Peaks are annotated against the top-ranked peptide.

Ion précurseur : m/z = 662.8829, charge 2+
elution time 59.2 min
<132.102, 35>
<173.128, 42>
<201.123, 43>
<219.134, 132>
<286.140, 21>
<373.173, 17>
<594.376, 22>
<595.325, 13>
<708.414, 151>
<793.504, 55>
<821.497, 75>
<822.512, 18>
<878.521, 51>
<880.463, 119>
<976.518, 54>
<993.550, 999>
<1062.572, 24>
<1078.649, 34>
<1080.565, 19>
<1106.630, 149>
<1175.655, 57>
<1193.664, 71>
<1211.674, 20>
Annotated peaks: 132.10 -> y1 | 219.13 -> y2 | 1211.67 -> y11 | 594.38 -> b5 | 708.41 -> b6 | 821.50 -> b7 | 878.52 -> b8 | 993.55 -> b9 | 1106.63 -> b10 | 1193.66 -> b11 | 201.12 -> y2-H2O | 976.52 -> b9-NH3 | 1175.66 -> b11-H2O | 793.50 -> a7 | 286.14 -> internal IGD | 373.17 -> internal GDIS
Interpretation: IPRNINIGDISI, confident
Modifications: none
Calculated monoisotopic mass: 1323.7510 Da
Error: +0.1 ppm
Matched intensity: 88%
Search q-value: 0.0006
Species: Homo sapiens

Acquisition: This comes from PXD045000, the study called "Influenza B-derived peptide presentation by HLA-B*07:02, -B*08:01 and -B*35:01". Species of origin: Homo sapiens. Recorded for this sample: strain: C1R.B*07:02; material: B-lymphoblastoid cells; genotype: transfected with HLA-B*07:02; treatment: uninfected; extract: HLA class I peptides immunopurified with W6/32 antibody; fraction: pool 8. No protease digestion was performed before the peptides were measured. Instrument = Q Exactive.